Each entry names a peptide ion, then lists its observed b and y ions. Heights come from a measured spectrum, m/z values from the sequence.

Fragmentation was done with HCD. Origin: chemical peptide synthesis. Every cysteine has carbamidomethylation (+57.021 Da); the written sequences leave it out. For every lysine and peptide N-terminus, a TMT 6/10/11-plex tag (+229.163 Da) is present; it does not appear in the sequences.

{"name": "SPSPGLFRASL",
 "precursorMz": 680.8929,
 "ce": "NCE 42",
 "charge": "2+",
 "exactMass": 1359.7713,
 "masses": [132.10, 219.13, 290.17, 317.20, 414.26, 430.75, 446.27, 501.29, 536.31, 571.83, 593.34, 598.34, 615.35, 655.36, 706.42, 763.45, 768.45, 860.50, 915.51, 947.53, 1044.58],
 "heights": [8.0, 13.0, 1.0, 100.0, 4.0, 6.0, 6.0, 38.0, 17.0, 2.0, 8.0, 2.0, 8.0, 46.0, 3.0, 6.0, 34.0, 22.0, 7.0, 7.0, 44.0],
 "ion": ["y1", "y2", "y3", "b1", "b2", "y8++", "y4", "b3", "b8++", "b9++", "y5", "b4", "b10++", "b5", "y6", "y7", "b6", "y8", "b7", "y9", "y10"]}

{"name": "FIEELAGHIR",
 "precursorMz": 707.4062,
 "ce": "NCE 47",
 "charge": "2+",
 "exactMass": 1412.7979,
 "masses": [175.12, 288.20, 377.24, 482.28, 490.32, 553.32, 619.37, 666.40, 748.41, 795.45, 861.49, 924.49, 932.53, 989.55, 1037.57],
 "heights": [100.0, 19.0, 65.0, 9.0, 24.0, 6.0, 37.0, 16.0, 64.0, 11.0, 25.0, 6.0, 15.0, 14.0, 8.0],
 "ion": ["y1", "y2", "b1", "y4", "b2", "y5", "b3", "y6", "b4", "y7", "b5", "y8", "b6", "b7", "y9"]}

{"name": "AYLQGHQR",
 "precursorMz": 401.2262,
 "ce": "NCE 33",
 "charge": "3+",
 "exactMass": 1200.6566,
 "masses": [175.12, 220.62, 249.13, 301.21, 303.18, 313.16, 440.24, 464.27, 497.26, 577.35, 625.32, 705.41, 762.43],
 "heights": [26.0, 15.0, 9.0, 33.0, 20.0, 2.0, 15.0, 100.0, 54.0, 29.0, 17.0, 4.0, 4.0],
 "ion": ["y1", "y3++", "y4++", "b1", "y2", "y5++", "y3", "b2", "y4", "b3", "y5", "b4", "b5"]}

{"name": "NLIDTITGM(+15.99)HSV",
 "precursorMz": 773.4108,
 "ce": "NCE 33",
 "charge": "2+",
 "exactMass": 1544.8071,
 "masses": [205.12, 342.18, 344.21, 457.30, 489.21, 546.23, 570.38, 647.28, 671.36, 685.41, 714.87, 760.37, 786.46, 861.41, 899.54, 976.44, 1000.59, 1057.61, 1204.64],
 "heights": [5.0, 100.0, 25.0, 32.0, 10.0, 17.0, 35.0, 22.0, 59.0, 94.0, 65.0, 4.0, 63.0, 13.0, 64.0, 5.0, 38.0, 56.0, 57.0],
 "ion": ["y2", "y3", "b1", "b2", "y4", "y5", "b3", "y6", "b10++", "b4", "b11++", "y7", "b5", "y8", "b6", "y9", "b7", "b8", "b9"]}

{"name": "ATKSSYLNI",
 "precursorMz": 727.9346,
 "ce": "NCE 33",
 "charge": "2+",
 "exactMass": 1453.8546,
 "masses": [246.14, 301.21, 359.23, 402.26, 423.78, 467.29, 548.82, 605.37, 662.39, 759.51, 846.54, 933.58, 1053.61, 1096.64, 1154.66, 1209.72],
 "heights": [10.0, 11.0, 2.0, 4.0, 7.0, 22.0, 73.0, 84.0, 100.0, 2.0, 2.0, 3.0, 4.0, 5.0, 4.0, 4.0],
 "ion": ["y2", "b1", "y3", "b2", "b4++", "b5++", "b6++", "b7++", "b8++", "b3", "b4", "b5", "y7", "b6", "y8", "b7"]}